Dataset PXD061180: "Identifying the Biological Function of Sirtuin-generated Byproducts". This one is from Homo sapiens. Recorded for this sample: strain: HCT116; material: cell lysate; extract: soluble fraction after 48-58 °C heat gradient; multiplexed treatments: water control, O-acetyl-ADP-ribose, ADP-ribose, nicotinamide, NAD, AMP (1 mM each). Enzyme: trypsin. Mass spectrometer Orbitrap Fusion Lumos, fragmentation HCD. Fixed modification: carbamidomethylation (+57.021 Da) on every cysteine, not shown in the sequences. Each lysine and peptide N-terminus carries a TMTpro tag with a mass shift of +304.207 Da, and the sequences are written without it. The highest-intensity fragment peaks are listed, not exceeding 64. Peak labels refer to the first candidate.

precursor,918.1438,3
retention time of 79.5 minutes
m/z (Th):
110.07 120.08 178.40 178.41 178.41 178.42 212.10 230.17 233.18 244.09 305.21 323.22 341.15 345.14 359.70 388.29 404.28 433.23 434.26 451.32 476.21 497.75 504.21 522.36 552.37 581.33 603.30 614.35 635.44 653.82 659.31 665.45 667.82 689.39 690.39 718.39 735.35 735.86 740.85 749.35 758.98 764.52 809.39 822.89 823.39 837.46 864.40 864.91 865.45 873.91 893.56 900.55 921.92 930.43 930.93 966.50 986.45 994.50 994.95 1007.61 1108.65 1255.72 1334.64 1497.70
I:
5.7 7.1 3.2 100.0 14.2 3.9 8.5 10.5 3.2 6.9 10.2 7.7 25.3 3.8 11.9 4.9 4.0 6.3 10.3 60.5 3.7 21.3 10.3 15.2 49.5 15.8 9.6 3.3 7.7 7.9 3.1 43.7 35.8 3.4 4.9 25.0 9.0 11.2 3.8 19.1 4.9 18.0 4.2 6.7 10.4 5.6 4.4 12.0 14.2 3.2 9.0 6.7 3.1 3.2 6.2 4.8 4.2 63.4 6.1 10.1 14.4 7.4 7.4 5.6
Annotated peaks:
immonium H: 110.07
immonium F: 120.08
int PN: 212.10
int NE: 244.09
intact tag: 305.21
int EPN: 341.15
int TNE: 345.14
b3(2+): 359.70
b4(2+): 433.23
b1: 434.26
y1: 451.32
b5(2+): 497.75
int PNEY: 504.21
y2: 552.37
b2: 581.33
b7(2+): 603.30
b8-NH3(2+): 659.31
y3: 665.45
b8(2+): 667.82
a3: 690.39
b3: 718.39
b9(2+): 749.35
y4: 764.52
b10(2+): 822.89
b10(2+) M+1: 823.39
a4: 837.46
b11-H2O(2+): 864.40
b4: 865.45
y5: 893.56
b12-NH3(2+): 921.92
b12(2+): 930.43
b12(2+) M+1: 930.93
a5: 966.50
b13-NH3(2+): 986.45
b5: 994.50
b13(2+): 994.95
y6: 1007.61
y7: 1108.65
y8: 1255.72
b8: 1334.64
b9: 1497.70
Shortlist:
1) EFHFEPNEYFTNEVLTK	high, 99%
PTMs: only the fixed ones | Chemical formula: C116[13C]14H188N24[15N]4O37 | Monoisotopic mass: 2751.4041 Da | Precursor error: +2.0 ppm | Bonds covered: 15 of 16 | Observed mass: 2751.410 Da | Stretches of unproven order: P6-N7